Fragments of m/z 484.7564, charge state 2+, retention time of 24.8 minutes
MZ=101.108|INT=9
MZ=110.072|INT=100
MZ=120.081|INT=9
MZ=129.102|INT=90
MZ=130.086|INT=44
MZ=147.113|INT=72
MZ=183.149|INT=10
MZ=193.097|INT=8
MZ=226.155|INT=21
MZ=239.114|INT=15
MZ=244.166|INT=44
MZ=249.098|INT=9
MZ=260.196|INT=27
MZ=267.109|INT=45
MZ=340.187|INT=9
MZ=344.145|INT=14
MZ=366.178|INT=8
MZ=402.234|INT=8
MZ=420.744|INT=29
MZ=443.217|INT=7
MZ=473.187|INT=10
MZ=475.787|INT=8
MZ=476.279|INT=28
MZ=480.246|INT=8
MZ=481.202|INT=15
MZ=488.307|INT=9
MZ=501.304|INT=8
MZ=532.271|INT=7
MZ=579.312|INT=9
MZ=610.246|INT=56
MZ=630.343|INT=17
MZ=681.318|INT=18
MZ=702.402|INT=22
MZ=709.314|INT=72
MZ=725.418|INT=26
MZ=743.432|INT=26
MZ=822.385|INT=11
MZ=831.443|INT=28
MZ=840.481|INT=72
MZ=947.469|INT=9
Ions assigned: y1 +K = 147.113, y2 +I = 260.196, y4 +EV = 488.307, y6 +VD = 702.402, y7 +E = 831.443, b2 +HE = 267.109, b3 +V = 366.178, b4 +D = 481.202, b5 +E = 610.246, b6 +V = 709.314, y1-H2O = 129.102, y1-NH3 = 130.086, b2-H2O = 249.098, a2 = 239.114, a6 = 681.318, EVD internal = 344.145, EVDE internal = 473.187, imm K = 101.108, imm H = 110.072
Hits:
  HEVDEVIK, almost certain, 99%
PTMs: none | Mass error: +0.8 ppm | Share of listed intensity explained: 64% | Cleavages seen: 7 of 7 | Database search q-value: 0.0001 | From protein: Nuclear pore complex protein Nup205 (AXG93_977s1120, A0A176WBF7) | Residues: 1760-1767 | Organism: Marchantia polymorpha | Precursor neutral mass: 967.498 Da | Residues the ladder does not order: none
Likely co-fragmented peptide: KPLEVSAPK/2 at m/z 484.79, with b2 = 226.155, y2 = 244.166, y4 = 402.234, y5 = 501.304, y6 = 630.343, b7 = 725.418, y7 = 743.432, y8 = 840.481

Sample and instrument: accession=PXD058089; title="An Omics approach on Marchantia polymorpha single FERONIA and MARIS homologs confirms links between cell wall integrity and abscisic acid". The sample was taken from Marchantia polymorpha. Sample details: run type: fraction series; material: thallus with rhizoids; pooled conditions: Tak-1, Tak-2, Mpfer-1, Mpmri-1; extract: strong cation exchange fractionation; fraction: SCX fraction 7. Protease used: trypsin. Spectra were recorded on Q Exactive Plus using HCD fragmentation.